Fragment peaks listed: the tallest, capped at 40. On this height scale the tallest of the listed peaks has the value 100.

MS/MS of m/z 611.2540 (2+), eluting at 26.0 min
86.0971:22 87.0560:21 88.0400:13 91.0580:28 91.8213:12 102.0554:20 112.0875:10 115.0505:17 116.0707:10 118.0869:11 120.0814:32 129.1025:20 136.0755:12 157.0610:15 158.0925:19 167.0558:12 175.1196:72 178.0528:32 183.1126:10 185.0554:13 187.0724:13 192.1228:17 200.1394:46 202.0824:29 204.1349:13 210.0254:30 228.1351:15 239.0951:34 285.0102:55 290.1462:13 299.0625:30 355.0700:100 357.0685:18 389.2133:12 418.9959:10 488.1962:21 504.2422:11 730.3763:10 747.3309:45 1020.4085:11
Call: SNSGEGGEDVDR
Probability: 0.99
Calculated monoisotopic mass: 1220.4905 Da
Backbone bonds with an ion: 6 of 11
Protein: Ferredoxin-dependent glutamate synthase 1 (MSMEG_3225, A0QXA1)
Position in protein: 914-925
Interpreted peaks: 87.0560 (imm(N)) | 88.0400 (imm(D)) | 102.0554 (imm(E)) | 112.0875 (imm(R-NH3)) | 158.0925 (y1-NH3) | 175.1196 (y1) | 185.0554 (b2-NH3) | 202.0824 (b2) | 290.1462 (y2) | 389.2133 (y3) | 504.2422 (y4) | 747.3309 (y7) | 1020.4085 (y10)

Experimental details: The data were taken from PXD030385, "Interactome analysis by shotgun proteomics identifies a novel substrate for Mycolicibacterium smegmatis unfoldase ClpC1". Sample organism: Mycolicibacterium smegmatis MC2 155. The sample: strain: MC2155; treatment: anti-FLAG co-immunoprecipitation. Proteolysis: trypsin. MS used: Q Exactive.